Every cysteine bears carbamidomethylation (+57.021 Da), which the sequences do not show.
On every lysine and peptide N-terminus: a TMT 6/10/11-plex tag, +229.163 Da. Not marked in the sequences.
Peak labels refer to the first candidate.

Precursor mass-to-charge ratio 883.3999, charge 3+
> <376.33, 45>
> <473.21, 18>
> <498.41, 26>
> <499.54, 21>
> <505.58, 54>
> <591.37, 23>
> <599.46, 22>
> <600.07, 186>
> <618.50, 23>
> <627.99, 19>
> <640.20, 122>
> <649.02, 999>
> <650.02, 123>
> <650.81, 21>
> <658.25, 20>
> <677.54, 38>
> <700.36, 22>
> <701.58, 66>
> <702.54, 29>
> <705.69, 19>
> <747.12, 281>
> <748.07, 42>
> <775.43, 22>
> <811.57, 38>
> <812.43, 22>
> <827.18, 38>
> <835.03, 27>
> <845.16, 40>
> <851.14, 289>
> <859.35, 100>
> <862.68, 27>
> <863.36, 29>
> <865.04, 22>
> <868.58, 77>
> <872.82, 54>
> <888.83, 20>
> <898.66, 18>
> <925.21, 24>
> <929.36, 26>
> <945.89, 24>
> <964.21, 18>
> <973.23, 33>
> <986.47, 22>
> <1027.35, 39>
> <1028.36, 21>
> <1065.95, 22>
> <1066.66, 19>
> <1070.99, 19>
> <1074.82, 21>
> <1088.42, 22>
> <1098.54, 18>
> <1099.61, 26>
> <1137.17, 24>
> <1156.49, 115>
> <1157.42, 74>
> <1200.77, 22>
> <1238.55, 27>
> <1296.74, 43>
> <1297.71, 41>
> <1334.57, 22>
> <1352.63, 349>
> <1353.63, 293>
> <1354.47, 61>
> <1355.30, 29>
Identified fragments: {"376.33": "y1+", "701.58": "y4+", "868.58": "y5+", "1296.74": "y9+", "649.02": "y9++", "747.12": "y11++", "811.57": "y12++", "1074.82": "y16++", "1156.49": "b8+", "1352.63": "b10+", "1137.17": "b18++", "600.07": "y9-H3PO4++", "851.14": "prec-H3PO4+++", "702.54": "y4+ M+1", "1157.42": "b8+ M+1", "1353.63": "b10+ M+1"}
Interpretation: ASLS(+79.97)PM(+15.99)DEPVPDSES(+79.97)PVEK
Assignment confidence: 80%
Alternative assignments: AS(+79.97)LSPM(+15.99)DEPVPDSES(+79.97)PVEK (confidence 15%)
Neutral mass: 2647.178 Da

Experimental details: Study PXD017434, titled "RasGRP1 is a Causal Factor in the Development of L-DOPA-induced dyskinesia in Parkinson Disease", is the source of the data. Organism: Mus musculus. Experimental condition: material: striatum; treatment: L-DOPA; extract: phosphopeptide enrichment (Fe-NTA). The enzyme used for digestion was trypsin. Measured on Orbitrap Fusion (CID). Fragments were measured at unit resolution, so match them within 0.5 m/z.